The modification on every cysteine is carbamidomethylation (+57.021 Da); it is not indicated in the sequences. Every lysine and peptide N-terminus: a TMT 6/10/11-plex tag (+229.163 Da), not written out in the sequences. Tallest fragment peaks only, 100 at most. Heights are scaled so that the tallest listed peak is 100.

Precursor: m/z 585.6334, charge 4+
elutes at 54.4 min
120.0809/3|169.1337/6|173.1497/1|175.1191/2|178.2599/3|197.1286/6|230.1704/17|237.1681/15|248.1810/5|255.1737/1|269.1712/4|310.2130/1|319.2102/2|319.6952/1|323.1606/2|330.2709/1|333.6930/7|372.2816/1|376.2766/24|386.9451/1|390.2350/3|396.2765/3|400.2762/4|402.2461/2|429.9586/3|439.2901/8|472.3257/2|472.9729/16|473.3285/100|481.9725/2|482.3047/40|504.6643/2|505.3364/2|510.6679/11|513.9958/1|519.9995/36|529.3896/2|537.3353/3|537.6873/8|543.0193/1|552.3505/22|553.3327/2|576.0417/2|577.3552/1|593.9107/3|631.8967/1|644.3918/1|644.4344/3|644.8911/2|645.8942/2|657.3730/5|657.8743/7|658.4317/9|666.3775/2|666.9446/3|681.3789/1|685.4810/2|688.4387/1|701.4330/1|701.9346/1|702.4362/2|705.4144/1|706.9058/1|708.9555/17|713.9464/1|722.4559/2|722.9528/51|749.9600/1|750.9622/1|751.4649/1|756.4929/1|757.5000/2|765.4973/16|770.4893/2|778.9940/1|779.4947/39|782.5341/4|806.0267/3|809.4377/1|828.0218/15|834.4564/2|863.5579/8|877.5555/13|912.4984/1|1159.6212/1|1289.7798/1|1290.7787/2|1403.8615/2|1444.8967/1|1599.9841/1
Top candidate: KLKEEELPVIPK
Confidence: 0.99
Mods: only the fixed ones
Formula: C98[13C]16H195N19[15N]4O27
Precursor mass error: +1.5 ppm
Matched intensity: 68%
Protein match: Coiled-coil domain-containing protein 86 (Ccdc86, G3IE01)
Organism: Cricetulus griseus
Order taken from the database: K1-K3
Peaks accounted for: {"376.2766": "y1", "473.3285": "y2", "237.1681": "y2++", "685.4810": "y4", "782.5341": "y5", "577.3552": "y8++", "529.3896": "b3++", "593.9107": "b4++", "396.2765": "b4+++", "658.4317": "b5++", "439.2901": "b5+++", "1444.8967": "b6", "722.9528": "b6++", "482.3047": "b6+++", "779.4947": "b7++", "519.9995": "b7+++", "828.0218": "b8++", "552.3505": "b8+++", "877.5555": "b9++", "713.9464": "b6-H2O++", "770.4893": "b7-H2O++", "169.1337": "internal-PV-CO", "197.1286": "internal-PV", "310.2130": "internal-LPV", "230.1704": "cleaved tag"}

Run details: Species sampled: Cricetulus griseus. Recorded for this sample: tmt channels: CHO-K1-IgG cells, CHL-YN-IgG cells, lung tissue (triplicates); fraction: 12. The sample was digested using trypsin. Run on Orbitrap Fusion Lumos, fragmented with HCD.